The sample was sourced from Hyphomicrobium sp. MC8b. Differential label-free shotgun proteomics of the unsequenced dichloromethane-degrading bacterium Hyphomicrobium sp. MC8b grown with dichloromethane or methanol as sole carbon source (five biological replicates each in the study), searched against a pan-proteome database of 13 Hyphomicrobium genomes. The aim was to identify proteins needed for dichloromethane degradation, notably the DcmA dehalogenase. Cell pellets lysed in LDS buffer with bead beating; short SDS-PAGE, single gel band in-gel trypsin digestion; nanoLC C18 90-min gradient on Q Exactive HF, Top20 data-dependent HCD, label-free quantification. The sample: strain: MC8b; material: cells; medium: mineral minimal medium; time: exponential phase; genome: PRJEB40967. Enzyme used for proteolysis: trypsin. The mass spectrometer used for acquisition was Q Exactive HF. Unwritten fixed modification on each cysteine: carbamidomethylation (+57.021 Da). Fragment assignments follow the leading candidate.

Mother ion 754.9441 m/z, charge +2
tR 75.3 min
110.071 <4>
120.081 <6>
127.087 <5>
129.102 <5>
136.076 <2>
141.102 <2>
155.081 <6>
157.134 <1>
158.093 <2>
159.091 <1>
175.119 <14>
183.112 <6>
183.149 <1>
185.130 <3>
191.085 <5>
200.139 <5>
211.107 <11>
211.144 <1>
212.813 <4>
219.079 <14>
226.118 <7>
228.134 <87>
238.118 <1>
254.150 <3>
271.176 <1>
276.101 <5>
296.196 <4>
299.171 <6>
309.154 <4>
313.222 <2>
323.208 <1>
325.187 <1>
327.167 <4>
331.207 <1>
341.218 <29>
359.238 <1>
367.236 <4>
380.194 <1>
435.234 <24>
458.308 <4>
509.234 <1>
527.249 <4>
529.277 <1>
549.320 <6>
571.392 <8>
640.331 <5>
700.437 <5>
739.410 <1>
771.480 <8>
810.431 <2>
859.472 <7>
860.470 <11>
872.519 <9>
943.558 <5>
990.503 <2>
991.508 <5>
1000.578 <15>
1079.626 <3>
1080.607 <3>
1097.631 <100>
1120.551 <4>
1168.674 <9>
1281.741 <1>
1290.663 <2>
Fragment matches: y1 at 175.119, y3 at 359.238, y4 at 458.308, y5 at 571.392, y6 at 700.437, y8 at 872.519, y9 at 943.558, y10 at 1000.578, y11 at 1097.631, y11++ at 549.320, y12 at 1168.674, y13 at 1281.741, b2 at 228.134, b3 at 341.218, y1-NH3 at 158.093, y2-NH3 at 271.176, y11-H2O at 1079.626, y11-NH3 at 1080.607, b2-NH3 at 211.107, b3-H2O at 323.208, a2 at 200.139, a3 at 313.222, int(PG-CO) at 127.087, int(PG) at 155.081, int(LA-CO) at 157.134, int(LA) at 185.130, int(APG) at 226.118, int(NLA) at 299.171, int(PGAT) at 327.167, int(PGATAE) at 527.249
Leading candidate: LNLAPGATAEIVALR
Assignment confidence: 99%
Alternatives: none found
PTMs: none
Monoisotopic mass: 1507.8722 Da
Error: +0.9 ppm
Share of listed intensity explained: 71%
Bonds covered: 11 of 14
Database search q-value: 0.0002
Precursor neutral mass: 1507.874 Da